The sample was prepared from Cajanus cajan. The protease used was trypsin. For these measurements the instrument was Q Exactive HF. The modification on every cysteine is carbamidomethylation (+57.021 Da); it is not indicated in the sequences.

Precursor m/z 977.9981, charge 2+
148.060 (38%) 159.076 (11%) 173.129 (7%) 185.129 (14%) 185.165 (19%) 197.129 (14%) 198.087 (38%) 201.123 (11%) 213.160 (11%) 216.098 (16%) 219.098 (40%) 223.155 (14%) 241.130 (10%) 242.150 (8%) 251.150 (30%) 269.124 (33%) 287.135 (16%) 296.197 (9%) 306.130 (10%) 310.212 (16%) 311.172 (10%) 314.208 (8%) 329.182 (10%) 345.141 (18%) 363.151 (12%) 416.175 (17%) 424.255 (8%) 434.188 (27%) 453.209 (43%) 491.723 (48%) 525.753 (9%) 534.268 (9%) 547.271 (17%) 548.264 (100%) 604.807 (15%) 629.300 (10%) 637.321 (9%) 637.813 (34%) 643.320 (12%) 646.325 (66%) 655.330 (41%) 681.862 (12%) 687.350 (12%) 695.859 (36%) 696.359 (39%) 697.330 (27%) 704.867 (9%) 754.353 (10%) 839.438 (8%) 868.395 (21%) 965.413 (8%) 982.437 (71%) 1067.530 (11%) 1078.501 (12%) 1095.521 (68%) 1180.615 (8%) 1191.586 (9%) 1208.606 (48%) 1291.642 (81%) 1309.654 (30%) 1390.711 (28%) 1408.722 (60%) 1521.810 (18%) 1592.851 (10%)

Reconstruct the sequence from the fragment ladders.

The precursor sits at m/z 977.9981 with charge 2+, so the neutral mass is 1953.982 Da.

Stepping through the y ions from the C-terminus, beginning from water plus a proton (19.018):
y1 148.060: +129.042 = E
y2 219.098: +71.038 = A
y3 306.130: +87.032 = S
y4 363.151: +57.021 = G
y5 434.188: +71.037 = A
y6 547.271: +113.083 = L/I
Remaining mass between the last y ion and MH+: 1407.72 = a gap that this step does not resolve

Starting from a proton (1.007), the b series reads from the N-terminus:
b2 251.150: +250.143 = tentatively H + L/I, order unknown
b4 453.209: +202.059 = tentatively A + M, or D + S, order unknown
b6 697.330: +244.121 = tentatively F + P, or L/I + M, order unknown
b7 754.353: +57.023 = G
b8 868.395: +114.042 = N
b9 982.437: +114.042 = N
b10 1095.521: +113.084 = L/I
b11 1208.606: +113.085 = L/I
b12 1309.654: +101.048 = T
b13 1408.722: +99.068 = V
b14 1521.810: +113.088 = L/I
b15 1592.851: +71.041 = A

That gives <gap 250.143><gap 202.059><gap 244.121>GNNLLTVLAGSAE; these steps do not settle the rest. Read L as L or I.

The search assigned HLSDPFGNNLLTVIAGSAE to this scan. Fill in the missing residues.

HL weighs 250.143, for the gap of 250.143.
SD weighs 202.059, for the gap of 202.059.
PF weighs 244.121, for the gap of 244.121.
Total: 1953.980 Da calculated, 1953.982 Da from the precursor.

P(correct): 0.99
Matched peaks:
148.060,y1
159.076,SA internal
173.129,LS-CO internal
185.129,IA internal
185.165,VI-CO internal
198.087,AGS-H2O internal
201.123,LS internal
213.160,VI internal
216.098,AGS internal
219.098,y2
223.155,a2
242.150,IAG internal
251.150,b2
287.135,AGSA internal
296.197,LTV-H2O internal
306.130,y3
314.208,LTV internal
329.182,IAGS internal
345.141,y4-H2O
363.151,y4
416.175,y5-H2O
434.188,y5
453.209,b4
491.723,b9²⁺
547.271,y6
548.264,b10²⁺
604.807,b11²⁺
643.320,PFGNNL internal
646.325,b12-H2O²⁺
655.330,b12²⁺
695.859,b13-H2O²⁺
696.359,b13-H2O²⁺ M+1
697.330,b6
704.867,b13²⁺
754.353,b7
868.395,b8
965.413,b9-NH3
982.437,b9
1067.530,a10
1078.501,b10-NH3
1095.521,b10
1180.615,a11
1191.586,b11-NH3
1208.606,b11
1291.642,b12-H2O
1309.654,b12
1390.711,b13-H2O
1408.722,b13
1521.810,b14
1592.851,b15